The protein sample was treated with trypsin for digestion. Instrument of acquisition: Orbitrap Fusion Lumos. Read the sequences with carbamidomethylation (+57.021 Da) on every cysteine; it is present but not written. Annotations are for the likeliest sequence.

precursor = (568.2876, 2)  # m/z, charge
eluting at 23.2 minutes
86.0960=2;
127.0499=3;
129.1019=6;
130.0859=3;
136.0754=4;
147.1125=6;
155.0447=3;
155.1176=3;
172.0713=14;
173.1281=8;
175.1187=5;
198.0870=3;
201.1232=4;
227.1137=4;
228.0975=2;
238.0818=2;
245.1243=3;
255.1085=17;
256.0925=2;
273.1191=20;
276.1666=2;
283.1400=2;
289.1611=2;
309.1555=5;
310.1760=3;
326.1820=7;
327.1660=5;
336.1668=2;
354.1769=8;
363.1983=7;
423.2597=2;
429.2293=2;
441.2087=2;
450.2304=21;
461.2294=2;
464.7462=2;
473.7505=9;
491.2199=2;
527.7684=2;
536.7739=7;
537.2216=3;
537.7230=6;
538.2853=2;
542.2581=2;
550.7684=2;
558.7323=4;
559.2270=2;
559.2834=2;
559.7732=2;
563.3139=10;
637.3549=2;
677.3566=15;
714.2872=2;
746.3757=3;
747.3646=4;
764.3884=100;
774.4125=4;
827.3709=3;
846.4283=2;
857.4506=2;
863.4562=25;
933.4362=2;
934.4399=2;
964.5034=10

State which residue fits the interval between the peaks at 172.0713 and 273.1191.
Taking the difference yields 101.0478, in agreement with threonine (T), residue mass 101.0477.

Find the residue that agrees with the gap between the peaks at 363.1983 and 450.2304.
For a gap of 87.0321, the match is serine (S), with residue mass 87.0320.

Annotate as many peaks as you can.
175.1187 y1, 276.1666 y2, 363.1983 y3, 450.2304 y4, 563.3139 y5, 677.3566 y6, 764.3884 y7, 863.4562 y8, 964.5034 y9, 172.0713 b2, 273.1191 b3, 746.3757 y7-H2O, 747.3646 y7-NH3, 846.4283 y8-NH3, 473.7505 y9-H2O^2, 155.0447 b2-NH3, 255.1085 b3-H2O, 256.0925 b3-NH3, 354.1769 b4-H2O, 441.2087 b5-H2O, 245.1243 a3, 559.2834 precursor-H2O^2, 559.7732 precursor-NH3^2, 173.1281 int TV-CO, 201.1232 int TV, 86.0960 immonium L/I

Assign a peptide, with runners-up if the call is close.
GNTVSNLSSTR [secure]
Apparently also in the isolation window: GSAM[+15.9949]HVDLYK [z=2] - 147.1125 y1, 310.1760 y2, 423.2597 y3, 538.2853 y4, 637.3549 y5, 714.2872 b7, 774.4125 y6, 827.3709 b8